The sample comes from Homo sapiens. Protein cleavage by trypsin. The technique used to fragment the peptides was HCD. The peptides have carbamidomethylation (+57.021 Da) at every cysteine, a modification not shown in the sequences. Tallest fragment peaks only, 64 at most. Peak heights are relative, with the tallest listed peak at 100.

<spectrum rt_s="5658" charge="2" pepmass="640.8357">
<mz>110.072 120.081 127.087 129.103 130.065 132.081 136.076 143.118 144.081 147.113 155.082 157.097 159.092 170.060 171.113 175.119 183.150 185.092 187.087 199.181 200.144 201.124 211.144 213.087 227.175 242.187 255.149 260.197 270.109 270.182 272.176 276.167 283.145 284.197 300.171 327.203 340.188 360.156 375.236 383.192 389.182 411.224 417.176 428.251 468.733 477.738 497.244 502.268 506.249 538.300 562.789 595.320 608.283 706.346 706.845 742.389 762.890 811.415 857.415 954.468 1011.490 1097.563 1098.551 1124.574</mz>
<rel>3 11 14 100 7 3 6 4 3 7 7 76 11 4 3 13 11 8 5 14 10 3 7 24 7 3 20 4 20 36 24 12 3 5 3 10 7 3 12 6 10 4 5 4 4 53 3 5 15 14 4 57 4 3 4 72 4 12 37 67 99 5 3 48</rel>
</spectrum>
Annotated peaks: 120.081 F immonium, 127.087 internal GP-28, 129.103 a1, 136.076 Y immonium, 143.118 internal LG-28, 155.082 internal GP, 157.097 b1, 171.113 internal LG, 175.119 y1, 185.092 internal PD-28, 201.124 internal VT, 213.087 internal PD, 242.187 a2, 270.109 internal GPD, 270.182 b2, 276.167 y2, 327.203 b3, 360.156 internal PDF, 375.236 y3, 383.192 internal LGPD, 417.176 internal GPDF, 468.733 y8-18^2+, 477.738 y8^2+, 497.244 y9-18^2+, 506.249 y9^2+, 538.300 y4, 562.789 y10^2+, 595.320 y5, 742.389 y6, 857.415 y7, 954.468 y8, 1011.490 y9, 1124.574 y10
Sequence: (+43.01)-LLGPDFGYVTR 0.80; or (+43.01)-ILGPDFGYVTR 0.15
Leucine and isoleucine cannot be told apart here.